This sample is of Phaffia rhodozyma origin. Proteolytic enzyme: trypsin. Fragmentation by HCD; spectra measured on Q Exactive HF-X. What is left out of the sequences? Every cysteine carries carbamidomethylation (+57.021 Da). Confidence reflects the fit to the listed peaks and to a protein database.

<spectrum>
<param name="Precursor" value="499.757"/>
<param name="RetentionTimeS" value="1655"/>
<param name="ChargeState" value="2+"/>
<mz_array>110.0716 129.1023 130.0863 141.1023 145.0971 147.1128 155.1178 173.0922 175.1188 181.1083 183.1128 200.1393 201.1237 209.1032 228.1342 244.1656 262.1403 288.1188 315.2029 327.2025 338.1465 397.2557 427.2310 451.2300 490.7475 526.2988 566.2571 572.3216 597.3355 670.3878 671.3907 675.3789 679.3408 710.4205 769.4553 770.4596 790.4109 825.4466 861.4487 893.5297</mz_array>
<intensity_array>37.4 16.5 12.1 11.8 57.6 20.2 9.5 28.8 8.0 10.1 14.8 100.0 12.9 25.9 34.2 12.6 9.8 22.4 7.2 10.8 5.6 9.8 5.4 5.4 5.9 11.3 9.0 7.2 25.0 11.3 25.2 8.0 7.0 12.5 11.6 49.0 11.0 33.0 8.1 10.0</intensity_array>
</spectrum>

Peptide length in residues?
Residues: 8.

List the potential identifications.
1. HAWQTLDK - almost certain

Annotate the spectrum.
110.0716 (imm H) | 129.1023 (y1-18) | 130.0863 (y1-17) | 147.1128 (y1) | 181.1083 (a2) | 209.1032 (b2) | 262.1403 (y2) | 490.7475 (precursor-18^2) | 790.4109 (y6) | 861.4487 (y7)

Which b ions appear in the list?
b2.

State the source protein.
Protein phosphatase 2C/pyruvate dehydrogenase (Lipoamide) phosphatase (A0A0F7SMB2), residues 307 to 314.

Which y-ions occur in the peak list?
y1, y2, y6 and y7.

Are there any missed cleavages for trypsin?
The peptide contains none.